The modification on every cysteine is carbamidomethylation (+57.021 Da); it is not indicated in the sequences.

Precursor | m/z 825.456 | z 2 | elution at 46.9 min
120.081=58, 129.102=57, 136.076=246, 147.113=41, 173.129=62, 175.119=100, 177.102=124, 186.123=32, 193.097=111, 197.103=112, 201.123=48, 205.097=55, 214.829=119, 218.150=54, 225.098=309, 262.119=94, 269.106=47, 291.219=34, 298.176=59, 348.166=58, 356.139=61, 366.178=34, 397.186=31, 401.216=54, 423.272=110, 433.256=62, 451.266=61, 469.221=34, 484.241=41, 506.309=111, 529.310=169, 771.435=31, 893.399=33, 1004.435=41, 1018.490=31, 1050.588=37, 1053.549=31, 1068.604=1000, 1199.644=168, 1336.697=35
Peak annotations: 175.119 (y1 +R) | 401.216 (y3 +PE) | 529.310 (y4 +K) | 771.435 (y6 +IE) | 1068.604 (y9 +PSL) | 1199.644 (y10 +M) | 1336.697 (y11 +H) | 451.266 (b4) | 1050.588 (y9-18) | 433.256 (b4-18) | 423.272 (a4) | 173.129 (internal IS-28) | 197.103 (internal SH-28) | 201.123 (internal IS) | 225.098 (internal SH) | 269.106 (internal HM) | 298.176 (internal PSL) | 356.139 (internal SHM) | 469.221 (internal ISHM) | 484.241 (internal EKPE)
Proposed peptides: {"LISHMPSLIEKPER": "99%"}
Modified residues: none | Elemental formula: C73H124N20O21S | Bond coverage: 7 of 13 | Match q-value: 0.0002 | From protein: Protein APA1 (APA1, P16550) | Protein's organism: Saccharomyces cerevisiae | Precursor neutral mass: 1648.897 Da | Peptide ends: one end was not made by the enzyme | Order taken from the database: L1-S3, P6-L8, I9-E10, P12-E13

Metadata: Origin (species): Saccharomyces cerevisiae. Sample details: medium: YPD. The protease used was trypsin. Instrument: Q Exactive HF.